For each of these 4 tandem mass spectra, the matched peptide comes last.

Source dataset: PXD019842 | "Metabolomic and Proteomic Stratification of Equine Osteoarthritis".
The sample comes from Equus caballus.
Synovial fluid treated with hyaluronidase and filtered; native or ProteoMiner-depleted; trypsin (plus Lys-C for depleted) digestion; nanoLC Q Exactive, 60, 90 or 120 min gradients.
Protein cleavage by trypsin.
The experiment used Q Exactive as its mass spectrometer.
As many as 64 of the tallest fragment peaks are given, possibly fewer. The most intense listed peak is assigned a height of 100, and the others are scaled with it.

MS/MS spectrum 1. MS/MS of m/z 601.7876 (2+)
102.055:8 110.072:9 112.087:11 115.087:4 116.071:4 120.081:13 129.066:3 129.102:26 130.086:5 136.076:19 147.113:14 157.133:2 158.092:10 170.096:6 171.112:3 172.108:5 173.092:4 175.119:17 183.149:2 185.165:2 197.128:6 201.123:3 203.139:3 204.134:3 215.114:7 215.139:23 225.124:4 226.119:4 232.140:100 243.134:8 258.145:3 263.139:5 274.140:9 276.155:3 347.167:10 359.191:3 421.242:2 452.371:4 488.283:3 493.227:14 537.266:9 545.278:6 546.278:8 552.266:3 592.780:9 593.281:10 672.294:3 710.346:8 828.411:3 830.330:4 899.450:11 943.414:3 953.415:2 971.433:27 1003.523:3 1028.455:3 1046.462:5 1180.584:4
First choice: ELLDSYIDGR, carrying a sodium ion in place of a proton (+21.982 Da) at an undetermined site
Confidence: 90%
Could also be: -
Fragment ions:
a1 102.055
imm R-NH3 112.087
imm Y 136.076
y1-NH3 158.092
y1 175.119
y2-NH3 215.114
a2 215.139
b2-H2O 225.124
y2 232.140
b2 243.134
y3 347.167
b4 493.227
y9^2 537.266
precursor-H2O^2 592.780
precursor-H2O^2+i 593.281
y6 710.346
y7-NH3 830.330
y8-NH3 943.414
b8-H2O 953.415
b8 971.433
b9 1028.455

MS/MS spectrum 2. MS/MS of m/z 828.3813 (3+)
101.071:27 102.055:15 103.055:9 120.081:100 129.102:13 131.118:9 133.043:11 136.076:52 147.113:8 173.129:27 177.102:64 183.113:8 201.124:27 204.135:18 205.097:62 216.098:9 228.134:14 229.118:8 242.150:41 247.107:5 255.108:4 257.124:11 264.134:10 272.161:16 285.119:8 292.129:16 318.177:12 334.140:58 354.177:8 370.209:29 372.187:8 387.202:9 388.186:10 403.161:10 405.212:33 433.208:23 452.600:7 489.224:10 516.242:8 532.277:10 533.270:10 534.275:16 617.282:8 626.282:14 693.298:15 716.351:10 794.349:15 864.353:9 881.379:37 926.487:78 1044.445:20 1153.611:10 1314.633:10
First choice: GFEVVQGSVSSTNFYSTC(cam)QSNGK
Confidence: 99%
Could also be: -
Error: +6.0 ppm | Matched intensity: 65% | Backbone bonds with an ion: 13 of 22 | Peptide ends: one end was not made by the enzyme | Order not shown by the fragments: G1-F2, Q6-F14
Fragment ions:
imm Q 101.071
imm E 102.055
imm F 120.081
y1-H2O 129.102
imm C(cam) 133.043
imm Y 136.076
y1 147.113
a2 177.102
internal EV-CO 201.124
y2 204.135
b2 205.097
internal TN 216.098
internal VQ 228.134
internal EV 229.118
y3 318.177
b3 334.140
internal VQGS 372.187
y4-H2O 387.202
y4-NH3 388.186
y4 405.212
b4 433.208
y5-NH3 516.242
b5 532.277
y5 533.270
y6 693.298
y7 794.349
y8-NH3 864.353
y8 881.379
y9 1044.445

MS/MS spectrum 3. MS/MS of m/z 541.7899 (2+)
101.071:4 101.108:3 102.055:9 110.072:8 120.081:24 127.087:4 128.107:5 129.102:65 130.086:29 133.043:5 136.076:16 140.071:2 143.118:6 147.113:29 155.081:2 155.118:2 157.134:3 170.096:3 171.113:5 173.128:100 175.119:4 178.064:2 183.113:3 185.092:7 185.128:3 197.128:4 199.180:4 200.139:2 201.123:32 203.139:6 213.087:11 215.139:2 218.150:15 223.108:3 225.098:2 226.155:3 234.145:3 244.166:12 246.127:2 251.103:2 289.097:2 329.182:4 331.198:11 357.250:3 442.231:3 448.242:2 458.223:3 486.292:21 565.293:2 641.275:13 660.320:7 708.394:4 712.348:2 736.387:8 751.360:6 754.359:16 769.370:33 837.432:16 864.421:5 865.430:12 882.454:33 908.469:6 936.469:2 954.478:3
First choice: SLLGTLEEAK, carrying a sodium ion in place of a proton (+21.982 Da) at an undetermined site
Confidence: 90%
Could also be: -
Fragment ions:
imm K 101.108
imm E 102.055
y1-H2O 129.102
y1-NH3 130.086
internal LG-CO 143.118
y1 147.113
internal LG 171.113
a2 173.128
b2-H2O 183.113
internal TL-H2O 197.128
y2-H2O 200.139
b2 201.123
internal TL 215.139
y2 218.150
y6 712.348
y7-H2O 751.360
y7 769.370
a8 837.432
b8 865.430
y8 882.454
a9 908.469
b9 936.469

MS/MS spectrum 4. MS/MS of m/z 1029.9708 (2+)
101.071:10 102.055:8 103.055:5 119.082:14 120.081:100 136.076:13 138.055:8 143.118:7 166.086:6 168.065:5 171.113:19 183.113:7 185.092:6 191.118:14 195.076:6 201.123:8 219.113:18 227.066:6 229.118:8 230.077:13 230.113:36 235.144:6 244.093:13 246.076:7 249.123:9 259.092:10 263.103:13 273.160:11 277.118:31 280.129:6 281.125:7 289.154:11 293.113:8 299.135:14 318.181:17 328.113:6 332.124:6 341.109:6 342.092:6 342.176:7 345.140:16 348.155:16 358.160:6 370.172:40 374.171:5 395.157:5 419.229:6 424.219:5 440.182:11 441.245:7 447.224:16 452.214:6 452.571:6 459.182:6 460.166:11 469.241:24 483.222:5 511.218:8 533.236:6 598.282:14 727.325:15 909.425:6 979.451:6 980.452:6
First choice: VAFEYPSNAVEEVTQDNF
Confidence: 90%
Could also be: -
Error: +2.5 ppm | Matched intensity: 52% | Backbone bonds with an ion: 7 of 17 | Peptide ends: one end was not made by the enzyme | Order not shown by the fragments: V1-A2, Y5-A9, V10-Q15
Fragment ions:
imm Q 101.071
imm E 102.055
imm F 120.081
imm Y 136.076
a2 143.118
y1 166.086
b2 171.113
y2-NH3 263.103
y2 280.129
internal PSN-H2O 281.125
internal PSN 299.135
b3 318.181
internal TQD 345.140
internal AFE 348.155
internal VEE 358.160
internal PSNA 370.172
y3 395.157
a4 419.229
internal FEY 440.182
b4 447.224
internal TQDN 459.182
internal PSNAV 469.241
internal AFEY 511.218
internal PSNAVE 598.282
b9 979.451
b9+i 980.452